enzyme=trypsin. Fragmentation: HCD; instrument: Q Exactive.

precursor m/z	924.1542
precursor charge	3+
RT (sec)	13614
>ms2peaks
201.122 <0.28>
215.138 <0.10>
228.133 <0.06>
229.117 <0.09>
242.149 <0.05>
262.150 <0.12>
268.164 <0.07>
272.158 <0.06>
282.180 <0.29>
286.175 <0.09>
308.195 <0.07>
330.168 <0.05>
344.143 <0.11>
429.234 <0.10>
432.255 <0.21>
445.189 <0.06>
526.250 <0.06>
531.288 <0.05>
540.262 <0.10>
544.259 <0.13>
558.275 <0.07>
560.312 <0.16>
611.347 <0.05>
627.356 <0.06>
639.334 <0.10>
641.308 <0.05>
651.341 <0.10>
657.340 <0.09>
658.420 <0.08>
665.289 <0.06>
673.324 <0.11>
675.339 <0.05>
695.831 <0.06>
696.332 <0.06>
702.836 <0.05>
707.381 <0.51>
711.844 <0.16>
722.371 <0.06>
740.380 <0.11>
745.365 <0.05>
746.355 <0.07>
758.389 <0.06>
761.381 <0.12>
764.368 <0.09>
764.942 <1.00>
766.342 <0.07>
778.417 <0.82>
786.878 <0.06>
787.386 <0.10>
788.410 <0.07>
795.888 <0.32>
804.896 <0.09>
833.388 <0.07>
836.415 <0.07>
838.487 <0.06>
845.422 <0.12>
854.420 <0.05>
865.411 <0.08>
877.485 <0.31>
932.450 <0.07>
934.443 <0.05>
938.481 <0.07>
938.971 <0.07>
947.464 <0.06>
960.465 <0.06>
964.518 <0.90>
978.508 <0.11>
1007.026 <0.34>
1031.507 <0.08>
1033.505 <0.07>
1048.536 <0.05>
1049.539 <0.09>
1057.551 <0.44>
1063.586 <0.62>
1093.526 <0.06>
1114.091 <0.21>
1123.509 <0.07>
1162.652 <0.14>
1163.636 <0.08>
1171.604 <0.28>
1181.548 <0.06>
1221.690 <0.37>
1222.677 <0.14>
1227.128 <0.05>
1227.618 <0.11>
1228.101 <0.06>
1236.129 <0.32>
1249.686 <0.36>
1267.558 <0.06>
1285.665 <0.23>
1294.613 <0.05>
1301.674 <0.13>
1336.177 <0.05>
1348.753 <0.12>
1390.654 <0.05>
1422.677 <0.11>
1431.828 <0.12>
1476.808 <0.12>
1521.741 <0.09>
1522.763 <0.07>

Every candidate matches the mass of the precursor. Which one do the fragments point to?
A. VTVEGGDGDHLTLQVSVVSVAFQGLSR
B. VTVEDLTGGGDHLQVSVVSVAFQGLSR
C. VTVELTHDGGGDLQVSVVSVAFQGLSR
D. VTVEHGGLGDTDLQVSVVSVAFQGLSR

Option: B; peptide: VTVEDLTGGGDHLQVSVVSVAFQGLSR. Totals of matched b and y ions: 27 for A, 33 for B, 28 for C and 27 for D.

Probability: 0.99
Explained peaks: 201.122 [b2]; 215.138 [internal-LT]; 228.133 [internal-QV]; 229.117 [internal-VE]; 242.149 [internal-LQ]; 262.150 [y2]; 268.164 [internal-VSV-H2O]; 272.158 [internal-LTG]; 282.180 [b3-H2O]; 286.175 [internal-VSV]; 344.143 [internal-VED]; 429.234 [b4]; 432.255 [y4]; 445.189 [internal-TVED]; 526.250 [b5-H2O]; 544.259 [b5]; 560.312 [y5]; 639.334 [b6-H2O]; 657.340 [b6]; 702.836 [b14-H2O 2+]; 707.381 [y6]; 711.844 [b14 2+]; 740.380 [b7-H2O]; 758.389 [b7]; 761.381 [b15 2+]; 778.417 [y7]; 795.888 [b16-H2O 2+]; 804.896 [b16 2+]; 845.422 [b17-H2O 2+]; 854.420 [b17 2+]; 877.485 [y8]; 938.971 [b19-NH3 2+]; 964.518 [y9]; 978.508 [y19 2+]; 1007.026 [y20 2+]; 1048.536 [y21-H2O 2+]; 1057.551 [y21 2+]; 1063.586 [y10]; 1114.091 [y22 2+]; 1162.652 [y11]; 1171.604 [y23 2+]; 1181.548 [b12]; 1227.128 [y24-H2O 2+]; 1227.618 [y24-NH3 2+]; 1236.129 [y24 2+]; 1249.686 [y12]; 1285.665 [y25 2+]; 1294.613 [b13]; 1336.177 [y26 2+]; 1348.753 [y13]; 1422.677 [b14]; 1476.808 [y14]; 1521.741 [b15]